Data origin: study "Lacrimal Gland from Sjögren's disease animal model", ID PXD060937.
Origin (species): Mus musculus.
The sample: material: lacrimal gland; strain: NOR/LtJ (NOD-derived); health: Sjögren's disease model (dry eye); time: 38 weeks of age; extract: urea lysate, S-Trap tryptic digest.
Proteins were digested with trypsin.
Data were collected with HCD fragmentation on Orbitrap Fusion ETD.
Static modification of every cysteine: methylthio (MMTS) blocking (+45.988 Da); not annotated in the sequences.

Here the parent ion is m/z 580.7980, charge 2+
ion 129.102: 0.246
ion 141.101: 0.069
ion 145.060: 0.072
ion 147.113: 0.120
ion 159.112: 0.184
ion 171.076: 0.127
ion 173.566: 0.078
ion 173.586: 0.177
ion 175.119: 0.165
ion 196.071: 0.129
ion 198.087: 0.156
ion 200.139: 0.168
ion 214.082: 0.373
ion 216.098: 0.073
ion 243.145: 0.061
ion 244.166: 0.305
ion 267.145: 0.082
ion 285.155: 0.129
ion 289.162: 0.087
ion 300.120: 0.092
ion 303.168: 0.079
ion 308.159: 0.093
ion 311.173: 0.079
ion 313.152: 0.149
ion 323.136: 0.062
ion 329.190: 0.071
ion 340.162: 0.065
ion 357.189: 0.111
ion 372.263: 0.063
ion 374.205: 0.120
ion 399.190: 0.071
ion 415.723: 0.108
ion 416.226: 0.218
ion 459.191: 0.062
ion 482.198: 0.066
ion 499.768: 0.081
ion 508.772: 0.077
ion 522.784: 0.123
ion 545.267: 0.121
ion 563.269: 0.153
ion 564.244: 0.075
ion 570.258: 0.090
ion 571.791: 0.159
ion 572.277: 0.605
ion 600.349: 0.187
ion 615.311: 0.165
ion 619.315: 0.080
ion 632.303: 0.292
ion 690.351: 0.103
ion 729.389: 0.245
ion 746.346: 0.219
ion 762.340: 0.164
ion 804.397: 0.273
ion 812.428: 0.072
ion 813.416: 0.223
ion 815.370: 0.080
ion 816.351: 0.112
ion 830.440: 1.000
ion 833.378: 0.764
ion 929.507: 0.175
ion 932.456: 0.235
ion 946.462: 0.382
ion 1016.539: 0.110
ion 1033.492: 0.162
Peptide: GSSVTENNKPK
Certainty: firm
Calculated mass: 1159.5833 Da
Protein: Transport and Golgi organization protein 1 homolog (Mia3, Q8BI84)
Position in protein: 548-558
Fragment matches:
ion 129.102: 0.246 y1-H2O
ion 141.101: 0.069 ?
ion 145.060: 0.072 b2
ion 147.113: 0.120 y1
ion 159.112: 0.184 ?
ion 171.076: 0.127 ?
ion 173.566: 0.078 ?
ion 173.586: 0.177 ?
ion 175.119: 0.165 ?
ion 196.071: 0.129 ?
ion 198.087: 0.156 ?
ion 200.139: 0.168 ?
ion 214.082: 0.373 b3-H2O
ion 216.098: 0.073 ?
ion 243.145: 0.061 ?
ion 244.166: 0.305 y2
ion 267.145: 0.082 ?
ion 285.155: 0.129 ?
ion 289.162: 0.087 ?
ion 300.120: 0.092 ?
ion 303.168: 0.079 ?
ion 308.159: 0.093 ?
ion 311.173: 0.079 ?
ion 313.152: 0.149 b4-H2O
ion 323.136: 0.062 ?
ion 329.190: 0.071 ?
ion 340.162: 0.065 ?
ion 357.189: 0.111 int(NNK)
ion 372.263: 0.063 y3
ion 374.205: 0.120 ?
ion 399.190: 0.071 ?
ion 415.723: 0.108 y7^2
ion 416.226: 0.218 ?
ion 459.191: 0.062 ?
ion 482.198: 0.066 ?
ion 499.768: 0.081 y9-H2O^2
ion 508.772: 0.077 y9^2
ion 522.784: 0.123 ?
ion 545.267: 0.121 ?
ion 563.269: 0.153 ?
ion 564.244: 0.075 ?
ion 570.258: 0.090 ?
ion 571.791: 0.159 precursor-H2O^2
ion 572.277: 0.605 precursor-NH3^2
ion 600.349: 0.187 y5
ion 615.311: 0.165 ?
ion 619.315: 0.080 ?
ion 632.303: 0.292 ?
ion 690.351: 0.103 ?
ion 729.389: 0.245 y6
ion 746.346: 0.219 ?
ion 762.340: 0.164 ?
ion 804.397: 0.273 ?
ion 812.428: 0.072 y7-H2O
ion 813.416: 0.223 y7-NH3
ion 815.370: 0.080 ?
ion 816.351: 0.112 ?
ion 830.440: 1.000 y7
ion 833.378: 0.764 ?
ion 929.507: 0.175 y8
ion 932.456: 0.235 ?
ion 946.462: 0.382 ?
ion 1016.539: 0.110 y9
ion 1033.492: 0.162 ?